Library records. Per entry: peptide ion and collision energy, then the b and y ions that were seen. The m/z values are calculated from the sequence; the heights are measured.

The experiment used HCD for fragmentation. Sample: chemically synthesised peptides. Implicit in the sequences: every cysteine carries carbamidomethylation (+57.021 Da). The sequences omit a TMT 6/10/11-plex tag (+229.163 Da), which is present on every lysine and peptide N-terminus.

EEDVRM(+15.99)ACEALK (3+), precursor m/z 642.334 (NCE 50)
359.213 22 b(1)
376.276 34 y(1)
429.730 4 b(5)(2+)
488.255 20 b(2)
489.360 15 y(2)
560.397 14 y(3)
603.282 100 b(3)
689.440 6 y(4)
702.351 15 b(4)
719.373 11 y(10)(2+)
849.470 4 y(5)
920.507 3 y(6)

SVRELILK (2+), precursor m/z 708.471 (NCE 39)
317.202 100 b(1)
351.211 6 b(4)(2+)
376.276 81 y(1)
407.753 4 b(5)(2+)
416.271 47 b(2)
464.295 4 b(6)(2+)
489.360 58 y(2)
500.839 4 y(6)(2+)
550.374 4 y(7)(2+)
572.372 36 b(3)
602.444 26 y(3)
701.414 26 b(4)
715.528 21 y(4)
814.498 21 b(5)
844.570 15 y(5)
927.582 26 b(6)
1000.672 4 y(6)
1040.667 23 b(7)
1099.740 4 y(7)

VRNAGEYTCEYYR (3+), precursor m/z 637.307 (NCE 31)
175.119 69 y(1)
243.174 13 b(2)(2+)
300.195 14 b(3)(2+)
329.239 3 b(1)
335.714 7 b(4)(2+)
338.182 8 y(2)
364.224 6 b(5)(2+)
395.663 5 y(5)(2+)
428.746 50 b(6)(2+)
446.187 6 y(6)(2+)
501.246 31 y(3)
510.277 19 b(7)(2+)
527.719 4 y(7)(2+)
560.801 23 b(8)(2+)
630.288 18 y(4)
640.816 19 b(9)(2+)
705.338 100 b(10)(2+)
727.441 3 b(5)
786.869 60 b(11)(2+)
790.319 42 y(5)
856.484 9 b(6)
868.401 25 b(12)(2+)
891.367 50 y(6)
1019.547 5 b(7)
1054.430 36 y(7)
1183.472 5 y(8)
1240.494 7 y(9)
1311.531 8 y(10)
1409.668 3 b(10)
1425.574 4 y(11)

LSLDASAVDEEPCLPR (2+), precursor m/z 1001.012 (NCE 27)
175.119 5 y(1)
272.172 24 y(2)
343.254 50 b(1)
385.256 6 y(3)
430.286 25 b(2)
543.370 22 b(3)
642.339 88 y(5)
658.397 100 b(4)
729.434 17 b(5)
771.382 24 y(6)
816.466 14 b(6)
887.504 15 b(7)
900.424 60 y(7)
986.572 21 b(8)
1015.451 11 y(8)
1101.599 38 b(9)
1114.520 7 y(9)
1185.557 4 y(10)
1230.641 13 b(10)
1272.589 7 y(11)
1343.626 27 y(12)
1359.684 26 b(11)
1458.653 7 y(13)
1571.737 2 y(14)
1658.769 6 y(15)

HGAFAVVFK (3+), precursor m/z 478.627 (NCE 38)
184.118 2 b(1)(2+)
212.629 7 b(2)(2+)
248.147 18 b(3)(2+)
262.176 3 y(2)(2+)
321.682 42 b(4)(2+)
357.200 24 b(5)(2+)
367.229 9 b(1)
376.276 59 y(1)
424.251 11 b(2)
495.288 56 b(3)
523.344 100 y(2)
622.413 43 y(3)
642.356 42 b(4)
713.393 58 b(5)
721.481 7 y(4)
792.518 1 y(5)
812.462 14 b(6)

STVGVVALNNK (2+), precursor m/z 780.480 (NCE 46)
317.202 44 b(1)
376.276 19 y(1)
418.250 59 b(2)
490.319 15 y(2)
517.318 32 b(3)
574.340 100 b(4)
604.362 12 y(3)
673.408 52 b(5)
717.446 6 y(4)
772.477 24 b(6)
788.483 6 y(5)
843.514 12 b(7)
887.551 3 y(6)
956.598 2 b(8)
1043.641 1 y(8)
1070.641 1 b(9)

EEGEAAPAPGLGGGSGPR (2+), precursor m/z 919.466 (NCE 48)
175.119 20 y(1)
272.172 18 y(2)
329.193 15 y(3)
359.213 72 b(1)
416.225 6 y(4)
473.247 5 y(5)
488.255 44 b(2)
530.268 6 y(6)
545.277 36 b(3)
587.290 11 y(7)
647.331 9 y(15)(2+)
674.319 100 b(4)
700.374 4 y(8)
740.363 3 y(17)(2+)
745.357 53 b(5)
757.395 6 y(9)
816.394 26 b(6)
854.448 16 y(10)
913.446 3 b(7)
925.485 3 y(11)
984.484 3 b(8)
1022.538 16 y(12)
1093.575 5 y(13)
1164.612 6 y(14)
1350.676 3 y(16)
1479.719 1 y(17)

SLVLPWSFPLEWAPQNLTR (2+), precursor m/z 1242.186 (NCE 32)
175.119 3 y(1)
276.167 1 y(2)
317.202 15 b(1)
389.251 1 y(3)
430.286 40 b(2)
503.294 2 y(4)
529.355 98 b(3)
642.439 100 b(4)
728.405 16 y(6)
739.492 3 b(5)
799.442 8 y(7)
921.470 2 y(15)(2+)
925.571 7 b(6)
978.012 1 y(16)(2+)
985.521 14 y(8)
1012.603 8 b(7)
1114.564 5 y(9)
1159.671 7 b(8)
1227.648 3 y(10)
1324.701 29 y(11)
1471.769 9 y(12)
1498.851 3 b(11)
1558.801 10 y(13)
1684.930 1 b(12)
1744.881 4 y(14)
1755.967 2 b(13)
1841.933 55 y(15)
1955.017 10 y(16)

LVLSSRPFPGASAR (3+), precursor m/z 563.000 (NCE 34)
175.119 44 y(1)
246.156 3 y(2)
279.653 20 y(6)(2+)
343.254 22 b(1)
401.714 4 y(8)(2+)
442.323 23 b(2)
443.290 100 b(6)(2+)
461.247 6 y(5)
523.281 4 y(10)(2+)
555.407 23 b(3)
558.299 84 y(6)
565.350 22 b(8)(2+)
566.797 5 y(11)(2+)
623.339 17 y(12)(2+)
642.439 15 b(4)
672.873 37 y(13)(2+)
677.906 25 b(11)(2+)
705.368 11 y(7)
721.422 49 b(12)(2+)
756.940 35 b(13)(2+)
802.421 92 y(8)

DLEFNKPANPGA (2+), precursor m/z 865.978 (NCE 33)
147.076 1 y(2)
244.129 65 y(3)
345.197 84 b(1)
358.172 10 y(4)
458.281 21 b(2)
526.262 11 y(6)
587.324 40 b(3)
603.350 71 b(6)(2+)
651.877 9 b(7)(2+)
687.395 27 b(8)(2+)
734.392 12 b(4)
744.417 100 b(9)(2+)
792.943 5 b(10)(2+)
821.454 8 b(11)(2+)
848.435 16 b(5)
883.520 5 y(7)
997.563 4 y(8)
1144.631 5 y(9)
1205.693 8 b(6)
1273.674 2 y(10)
1302.746 1 b(7)
1373.783 2 b(8)
1386.758 2 y(11)
1487.826 3 b(9)

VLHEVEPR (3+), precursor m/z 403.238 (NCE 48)
175.119 43 y(1)
272.172 64 y(2)
290.194 5 b(3)(2+)
329.239 100 b(1)
354.716 2 b(4)(2+)
401.214 2 y(3)
442.323 49 b(2)
500.283 4 y(4)
579.382 3 b(3)
629.325 3 y(5)

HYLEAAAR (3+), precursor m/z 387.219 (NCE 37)
175.119 29 y(1)
184.118 8 b(1)(2+)
246.156 7 y(2)
265.650 3 b(2)(2+)
317.193 12 y(3)
367.229 100 b(1)
386.713 1 b(4)(2+)
388.230 31 y(4)
517.273 31 y(5)
530.292 30 b(2)
630.357 8 y(6)
643.377 3 b(3)
793.420 1 y(7)